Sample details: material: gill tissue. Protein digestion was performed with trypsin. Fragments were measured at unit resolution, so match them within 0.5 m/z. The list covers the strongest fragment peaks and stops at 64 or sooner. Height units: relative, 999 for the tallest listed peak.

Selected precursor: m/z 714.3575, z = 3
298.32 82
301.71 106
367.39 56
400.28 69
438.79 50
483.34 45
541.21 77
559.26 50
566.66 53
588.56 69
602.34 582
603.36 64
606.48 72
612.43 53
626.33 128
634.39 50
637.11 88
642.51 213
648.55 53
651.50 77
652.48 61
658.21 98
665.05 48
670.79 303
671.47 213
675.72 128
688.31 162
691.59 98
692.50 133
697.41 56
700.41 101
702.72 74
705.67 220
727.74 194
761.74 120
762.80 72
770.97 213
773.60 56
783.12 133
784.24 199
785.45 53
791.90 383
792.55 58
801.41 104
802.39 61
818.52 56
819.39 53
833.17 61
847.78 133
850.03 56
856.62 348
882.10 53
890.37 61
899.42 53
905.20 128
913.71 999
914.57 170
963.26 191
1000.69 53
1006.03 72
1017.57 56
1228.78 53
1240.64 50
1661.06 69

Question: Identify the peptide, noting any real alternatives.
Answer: DTVNEEIPKVDWIPDWGK 0.99

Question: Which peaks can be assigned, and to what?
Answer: 298.32 b3-H2O, 301.71 y5++, 541.21 b5-H2O, 559.26 b5, 602.34 y5, 603.36 y5 isotope, 642.51 y16+++, 670.79 y11++, 688.31 b6, 697.41 y6-H2O, 727.74 y12++, 783.12 y13-H2O++, 784.24 b7-NH3, 791.90 y13++, 801.41 b7, 802.39 b7 isotope, 847.78 y14-H2O++ or y14-NH3++, 856.62 y14++, 913.71 y15++, 963.26 y16++, 1240.64 b11

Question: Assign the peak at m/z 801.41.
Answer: m/z 801.41 represents b7, namely the first 7 residues (DTVNEEI), charge 1+.

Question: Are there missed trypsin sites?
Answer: The enzyme failed to cut after K9, giving a count of 1.

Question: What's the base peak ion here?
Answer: You are looking at y15++ at m/z 913.71, which corresponds to the last 15 residues (NEEIPKVDWIPDWGK), charge 2+.

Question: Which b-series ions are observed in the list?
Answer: b5, b6, b7 and b11.